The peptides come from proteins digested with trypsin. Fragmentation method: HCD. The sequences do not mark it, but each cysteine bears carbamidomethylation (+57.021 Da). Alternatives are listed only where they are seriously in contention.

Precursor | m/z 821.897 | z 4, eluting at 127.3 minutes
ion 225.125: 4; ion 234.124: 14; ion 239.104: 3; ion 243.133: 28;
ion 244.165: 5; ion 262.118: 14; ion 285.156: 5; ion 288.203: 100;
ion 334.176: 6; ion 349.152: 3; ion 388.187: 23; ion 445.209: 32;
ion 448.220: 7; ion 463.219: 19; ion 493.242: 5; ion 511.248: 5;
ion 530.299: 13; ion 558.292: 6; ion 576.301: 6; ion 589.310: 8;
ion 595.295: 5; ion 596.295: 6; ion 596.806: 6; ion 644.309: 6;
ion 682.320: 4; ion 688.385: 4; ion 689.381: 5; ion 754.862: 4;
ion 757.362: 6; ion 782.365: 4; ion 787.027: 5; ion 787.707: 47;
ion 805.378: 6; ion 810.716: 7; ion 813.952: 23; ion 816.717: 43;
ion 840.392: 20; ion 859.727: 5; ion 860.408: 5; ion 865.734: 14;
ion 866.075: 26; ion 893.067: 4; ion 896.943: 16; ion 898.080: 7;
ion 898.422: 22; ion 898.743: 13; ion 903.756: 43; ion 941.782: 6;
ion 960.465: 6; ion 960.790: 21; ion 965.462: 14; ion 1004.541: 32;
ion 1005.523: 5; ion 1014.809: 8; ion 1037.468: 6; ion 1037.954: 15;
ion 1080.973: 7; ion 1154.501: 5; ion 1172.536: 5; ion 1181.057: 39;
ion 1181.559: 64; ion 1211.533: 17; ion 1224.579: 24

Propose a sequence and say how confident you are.
EIYGINFSPNGYHIATGSGDNTCKVWDLR - very strong

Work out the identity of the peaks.
y(2) = 288.203, y(21)²⁺+i = 1181.559, y(21)³⁺ = 787.707, y(24)³⁺ = 903.756, y(22)³⁺ = 816.717, y(21)²⁺ = 1181.057, b(4)-H2O = 445.209, b(2) = 243.133, y(23)³⁺+i = 866.075, y(22)²⁺ = 1224.579, b(3)-H2O = 388.187, y(15)²⁺ = 840.392, b(4) = 463.219, y(16)²⁺ = 896.943, int NF-CO = 234.124, int NF = 262.118, y(17)²⁺ = 965.462, y(23)³⁺ = 865.734, y(27)³⁺ = 1014.809, y(4) = 589.310, int YGIN = 448.220, y(26)³⁺ = 960.465, y(9)²⁺ = 596.295, int IYG = 334.176, b(5)-H2O = 558.292, b(5) = 576.301, b(28)³⁺ = 1037.468, y(21)-NH3²⁺ = 1172.536, int GIN = 285.156, y(5) = 688.385, y(11)²⁺ = 682.320, b(2)-H2O = 225.125, int NFS = 349.152

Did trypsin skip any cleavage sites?
The missed-cleavage count is 1, with no cut after K24.

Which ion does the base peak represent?
The ion at m/z 288.203 is y(2), corresponding to the last 2 residues (LR), charge 1+.

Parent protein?
U4/U6 small nuclear ribonucleoprotein Prp4 (PRPF4, O43172), residues 409 to 437.

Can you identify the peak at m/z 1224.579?
That peak, m/z 1224.579, is y(22)²⁺: the last 22 residues (SPNGYHIATGSGDNTCKVWDLR), charge 2+.